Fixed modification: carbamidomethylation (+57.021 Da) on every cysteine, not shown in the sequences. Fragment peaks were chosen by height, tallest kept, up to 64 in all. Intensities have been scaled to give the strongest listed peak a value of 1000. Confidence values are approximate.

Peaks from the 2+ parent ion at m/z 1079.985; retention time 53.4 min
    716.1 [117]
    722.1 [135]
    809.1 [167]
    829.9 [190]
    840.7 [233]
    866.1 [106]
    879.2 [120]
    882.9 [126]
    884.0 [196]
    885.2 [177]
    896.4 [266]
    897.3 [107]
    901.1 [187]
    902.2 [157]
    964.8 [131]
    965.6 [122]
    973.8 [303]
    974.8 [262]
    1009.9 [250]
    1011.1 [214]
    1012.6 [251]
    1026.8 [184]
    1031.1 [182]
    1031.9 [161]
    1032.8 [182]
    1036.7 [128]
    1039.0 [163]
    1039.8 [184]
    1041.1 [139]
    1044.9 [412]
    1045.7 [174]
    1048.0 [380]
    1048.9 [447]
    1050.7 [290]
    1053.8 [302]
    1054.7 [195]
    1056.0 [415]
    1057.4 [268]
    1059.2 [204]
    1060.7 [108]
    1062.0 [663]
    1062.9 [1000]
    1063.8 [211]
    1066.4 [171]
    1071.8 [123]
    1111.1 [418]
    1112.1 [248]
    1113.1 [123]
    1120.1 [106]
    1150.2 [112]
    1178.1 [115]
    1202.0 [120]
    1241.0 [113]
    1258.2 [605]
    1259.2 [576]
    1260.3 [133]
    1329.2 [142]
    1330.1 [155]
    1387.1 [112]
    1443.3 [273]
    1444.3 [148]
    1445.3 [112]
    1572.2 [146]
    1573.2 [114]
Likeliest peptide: VLNMEEGGAFTNSSAEDM(+15.99)LK
Confidence: near certain
Modifications: oxidation on M18; Calculated monoisotopic mass: 2157.9558 Da; Neutral mass: 2157.955 Da; Order taken from the database: V1-L2, N3-E5, T11-S13, A15-K20
What each peak is: y6 at 722.1, y7 at 809.1, y10 at 1111.1, y11 at 1258.2, y12 at 1329.2, y14 at 1443.3, y15 at 1572.2, y18++ at 973.8, b6 at 716.1, b8 at 829.9, b9 at 901.1, b10 at 1048.0, b9-NH3 at 884.0, b10-NH3 at 1031.1, y10 isotope at 1112.1, y11 isotope at 1259.2, y14 isotope at 1444.3, y15 isotope at 1573.2

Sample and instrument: Cleaved with trypsin. Fragmentation technique: CID. Low-resolution MS/MS; allow 0.5 m/z on fragment masses.